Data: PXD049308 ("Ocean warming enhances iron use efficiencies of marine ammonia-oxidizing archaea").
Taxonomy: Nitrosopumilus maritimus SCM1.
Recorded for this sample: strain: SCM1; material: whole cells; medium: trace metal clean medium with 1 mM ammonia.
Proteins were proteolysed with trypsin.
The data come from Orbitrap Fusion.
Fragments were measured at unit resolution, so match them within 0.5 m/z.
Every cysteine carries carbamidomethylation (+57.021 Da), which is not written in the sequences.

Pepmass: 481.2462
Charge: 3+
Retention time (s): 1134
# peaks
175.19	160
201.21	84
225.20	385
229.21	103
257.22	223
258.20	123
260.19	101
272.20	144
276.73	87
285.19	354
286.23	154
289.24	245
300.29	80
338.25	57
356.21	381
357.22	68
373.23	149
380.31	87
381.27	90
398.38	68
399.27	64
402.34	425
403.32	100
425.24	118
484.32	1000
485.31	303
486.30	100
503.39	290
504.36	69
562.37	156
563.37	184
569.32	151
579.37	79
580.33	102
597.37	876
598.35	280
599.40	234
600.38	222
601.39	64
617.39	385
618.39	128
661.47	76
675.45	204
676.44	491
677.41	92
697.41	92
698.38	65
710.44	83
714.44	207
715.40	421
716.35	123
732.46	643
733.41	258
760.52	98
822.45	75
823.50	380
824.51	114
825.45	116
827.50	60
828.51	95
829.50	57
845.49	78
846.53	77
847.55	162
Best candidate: SHMQILDNTINR (99%)
Modifications: none
Theoretical neutral mass: 1440.7143 Da
Precursor error: +1.7 ppm
Bond coverage: 10 of 11
Source protein: Adenosylhomocysteinase (Nmar_0964, A9A2E9)
Residues: 23-34
Taxon: Nitrosopumilus maritimus
Peak identities: {"y1": 175.19, "y2": 289.24, "y3": 402.34, "y4": 503.39, "y5": 617.39, "y6": 732.46, "y7": 845.49, "b2": 225.20, "b3": 356.21, "b4": 484.32, "b5": 597.37, "b6": 710.44, "b7": 825.45, "y2-NH3": 272.20, "y6-H2O": 714.44, "y7-H2O": 827.50, "y7-NH3": 828.51, "b3-H2O": 338.25, "b5-H2O": 579.37, "b5-NH3": 580.33, "b3 13C": 357.22, "y3 13C": 403.32, "b4 13C": 485.31, "y4 13C": 504.36, "b5 13C": 598.35, "y5 13C": 618.39, "y6 13C": 733.41, "y7-NH3 13C": 829.50}